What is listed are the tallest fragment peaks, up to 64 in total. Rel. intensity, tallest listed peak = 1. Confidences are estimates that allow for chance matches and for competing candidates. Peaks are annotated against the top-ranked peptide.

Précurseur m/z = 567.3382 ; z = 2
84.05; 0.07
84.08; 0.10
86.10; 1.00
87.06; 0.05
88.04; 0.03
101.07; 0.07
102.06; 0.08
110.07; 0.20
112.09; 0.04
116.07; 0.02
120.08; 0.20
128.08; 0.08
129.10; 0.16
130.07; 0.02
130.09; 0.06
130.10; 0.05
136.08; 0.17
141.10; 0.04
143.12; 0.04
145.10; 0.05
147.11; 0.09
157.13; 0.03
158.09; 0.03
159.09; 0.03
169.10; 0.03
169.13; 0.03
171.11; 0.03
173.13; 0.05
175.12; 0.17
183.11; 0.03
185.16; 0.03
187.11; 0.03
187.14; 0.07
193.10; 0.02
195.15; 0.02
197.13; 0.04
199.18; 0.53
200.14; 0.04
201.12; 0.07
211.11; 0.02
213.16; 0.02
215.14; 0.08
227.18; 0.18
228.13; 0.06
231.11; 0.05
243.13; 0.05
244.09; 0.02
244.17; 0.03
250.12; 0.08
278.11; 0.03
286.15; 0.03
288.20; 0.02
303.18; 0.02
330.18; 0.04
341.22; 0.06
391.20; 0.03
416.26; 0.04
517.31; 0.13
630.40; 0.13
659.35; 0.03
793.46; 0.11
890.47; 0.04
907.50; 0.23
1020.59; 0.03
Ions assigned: 86.10 [imm(L/I)] | 199.18 [a2] | 907.50 [y7] | 227.18 [b2] | 175.12 [y1] | 136.08 [imm(Y)] | 630.40 [y5] | 517.31 [y4] | 793.46 [y6] | 215.14 [int. LT] | 250.12 [int. NY-CO] | 84.05 [imm(Q-NH3)] | 101.07 [imm(Q)] | 187.14 [int. LT-CO] | 228.13 [int. LN] | 341.22 [b3] | 87.06 [imm(N)] | 112.09 [imm(R-NH3)] | 416.26 [y3] | 197.13 [int. LT-H2O] | 890.47 [y7-NH3] | 200.14 [int. LN-CO] | 391.20 [int. LNY] | 286.15 [y2-NH3] | 1020.59 [y8] | 158.09 [y1-NH3] | 278.11 [int. NY] | 303.18 [y2]
Best candidate: LLNYLTLQR (confidence 99%)
Matched intensity: 65%
Protein: Cullin-associated NEDD8-dissociated protein 1 (cand-1, G5ED41)
Order not fixed by the main ion series: none

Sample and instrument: The study covers Caenorhabditis elegans and Homo sapiens. The peptides come from proteins digested with trypsin. The peptide ions were fragmented by HCD; the mass spectrometer was Q Exactive HF.